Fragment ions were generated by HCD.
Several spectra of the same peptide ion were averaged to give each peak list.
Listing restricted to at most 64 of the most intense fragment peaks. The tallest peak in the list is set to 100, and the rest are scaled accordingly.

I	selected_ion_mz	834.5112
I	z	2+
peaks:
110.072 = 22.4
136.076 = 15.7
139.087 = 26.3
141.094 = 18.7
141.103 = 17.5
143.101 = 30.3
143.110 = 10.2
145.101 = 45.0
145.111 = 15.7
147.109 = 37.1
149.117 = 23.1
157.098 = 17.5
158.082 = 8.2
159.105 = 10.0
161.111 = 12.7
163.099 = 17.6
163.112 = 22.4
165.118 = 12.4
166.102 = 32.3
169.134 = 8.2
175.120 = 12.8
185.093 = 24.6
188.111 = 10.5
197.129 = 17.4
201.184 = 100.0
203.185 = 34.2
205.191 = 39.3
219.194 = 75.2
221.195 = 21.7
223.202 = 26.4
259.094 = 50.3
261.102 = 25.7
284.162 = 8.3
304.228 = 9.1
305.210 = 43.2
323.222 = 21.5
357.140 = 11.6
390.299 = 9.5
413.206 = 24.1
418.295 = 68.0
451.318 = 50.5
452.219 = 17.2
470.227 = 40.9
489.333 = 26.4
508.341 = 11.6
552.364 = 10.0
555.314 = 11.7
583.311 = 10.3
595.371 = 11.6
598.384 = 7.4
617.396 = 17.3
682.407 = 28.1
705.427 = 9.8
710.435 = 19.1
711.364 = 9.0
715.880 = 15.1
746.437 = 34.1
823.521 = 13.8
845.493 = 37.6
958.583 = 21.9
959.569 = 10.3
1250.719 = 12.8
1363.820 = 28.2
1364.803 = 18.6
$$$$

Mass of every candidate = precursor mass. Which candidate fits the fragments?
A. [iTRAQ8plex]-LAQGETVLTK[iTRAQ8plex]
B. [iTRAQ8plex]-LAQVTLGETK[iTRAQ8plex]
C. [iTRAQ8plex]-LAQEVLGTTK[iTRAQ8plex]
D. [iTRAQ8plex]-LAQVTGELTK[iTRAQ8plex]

[iTRAQ8plex]-LAQEVLGTTK[iTRAQ8plex], candidate C. Matches among the b and y ions: 6 for A, 6 for B, 11 for C and 6 for D.

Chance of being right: 0.99
Annotated peaks:
y(1): 451.318
y(2): 552.364
y(4): 710.435
y(5): 823.521
y(9): 1250.719
b(1): 418.295
b(2): 489.333
b(3): 617.396
b(4): 746.437
b(5): 845.493
b(6): 958.583
a(1): 390.299
tag ion: 305.210